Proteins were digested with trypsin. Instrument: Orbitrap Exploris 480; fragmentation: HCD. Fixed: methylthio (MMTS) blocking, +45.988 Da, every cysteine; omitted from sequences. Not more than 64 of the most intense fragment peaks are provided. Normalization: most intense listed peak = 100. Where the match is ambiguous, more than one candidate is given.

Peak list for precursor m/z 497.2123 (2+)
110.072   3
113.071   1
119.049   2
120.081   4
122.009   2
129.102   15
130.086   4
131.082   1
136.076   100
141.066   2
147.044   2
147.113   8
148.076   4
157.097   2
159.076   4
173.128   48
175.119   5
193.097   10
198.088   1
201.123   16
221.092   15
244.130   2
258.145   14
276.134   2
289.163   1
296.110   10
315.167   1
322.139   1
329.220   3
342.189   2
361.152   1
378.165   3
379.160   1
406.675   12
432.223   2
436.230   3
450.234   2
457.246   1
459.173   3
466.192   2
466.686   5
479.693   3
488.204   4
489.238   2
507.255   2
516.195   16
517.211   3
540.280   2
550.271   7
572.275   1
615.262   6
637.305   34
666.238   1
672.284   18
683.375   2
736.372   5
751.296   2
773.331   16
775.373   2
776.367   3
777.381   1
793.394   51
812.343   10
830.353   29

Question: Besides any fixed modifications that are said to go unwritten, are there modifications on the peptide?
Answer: No reportable modification.

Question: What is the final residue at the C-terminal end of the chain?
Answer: K, lysine.

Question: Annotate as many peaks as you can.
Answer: 147.113 = y1 | 296.110 = y2 | 459.173 = y3 | 516.195 = y4 | 615.262 = y5 | 672.284 = y6 | 773.331 = y7 | 830.353 = y8 | 221.092 = b2 | 322.139 = b3 | 379.160 = b4 | 129.102 = y1-18 | 130.086 = y1-17 | 378.165 = y7-18^2 | 812.343 = y8-18 | 406.675 = y8-18^2 | 361.152 = b4-18 | 193.097 = a2 | 488.204 = precursor-18^2 | 131.082 = int. GT-28 | 141.066 = int. GT-18 | 157.097 = int. GV | 159.076 = int. GT | 258.145 = int. TGV | 315.167 = int. GTGV | 136.076 = immonium Y

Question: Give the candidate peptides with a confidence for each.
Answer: YGTGVGYCK (99%)

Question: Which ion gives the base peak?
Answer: The ion observed at m/z 136.076 is immonium Y. It represents the immonium ion of tyrosine.

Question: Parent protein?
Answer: Acyl-CoA dehydrogenase family member 11 (Acad11, B3DMA2), residues 167 to 175.

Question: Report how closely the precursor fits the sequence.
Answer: theoretical_mz=497.2121; error=+0.5 ppm.

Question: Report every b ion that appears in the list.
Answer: b2, b3 and b4.